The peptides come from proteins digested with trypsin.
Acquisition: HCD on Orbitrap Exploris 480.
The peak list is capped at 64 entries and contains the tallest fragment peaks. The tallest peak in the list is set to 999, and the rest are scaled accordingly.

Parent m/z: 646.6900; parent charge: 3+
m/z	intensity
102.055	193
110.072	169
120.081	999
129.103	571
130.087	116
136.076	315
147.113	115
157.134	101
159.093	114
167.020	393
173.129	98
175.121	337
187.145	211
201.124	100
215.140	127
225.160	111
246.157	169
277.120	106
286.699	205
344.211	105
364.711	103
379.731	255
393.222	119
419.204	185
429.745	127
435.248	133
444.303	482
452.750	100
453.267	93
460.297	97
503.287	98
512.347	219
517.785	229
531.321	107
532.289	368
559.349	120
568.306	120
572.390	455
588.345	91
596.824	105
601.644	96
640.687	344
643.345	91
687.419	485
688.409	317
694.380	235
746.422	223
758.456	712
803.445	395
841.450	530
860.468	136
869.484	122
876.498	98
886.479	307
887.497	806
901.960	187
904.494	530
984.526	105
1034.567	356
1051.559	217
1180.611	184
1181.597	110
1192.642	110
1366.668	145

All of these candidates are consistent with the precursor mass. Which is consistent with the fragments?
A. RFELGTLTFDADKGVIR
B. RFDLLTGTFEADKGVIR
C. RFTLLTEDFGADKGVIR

B, i.e. RFDLLTGTFEADKGVIR. Series b and y, matched ions: 9 for A, 22 for B and 9 for C.

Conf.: confident
Peak assignments:
  120.081 imm F
  887.497 y_8
  758.456 y_7
  904.494 b_8
  687.419 y_6
  572.390 y_5
  803.445 b_7
  532.289 b_4
  1034.567 y_9
  640.687 p-H2O^3+
  175.121 y_1
  886.479 b_8-H2O
  379.731 y_7^2+
  517.785 y_9^2+
  746.422 b_6
  1051.559 b_9
  187.145 LT-CO internal
  286.699 y_5^2+
  102.055 imm E
  419.204 b_3
  1180.611 b_10
  1366.668 b_12
  435.248 y_8-H2O^2+
  215.140 LT internal
  869.484 y_8-H2O
  568.306 y_10^2+
  393.222 b_7-H2O^2+
  1192.642 y_11
  277.120 FE internal
  344.211 y_6^2+
  596.824 y_11^2+
  364.711 b_6-H2O^2+
  452.750 b_8^2+
  876.498 a_8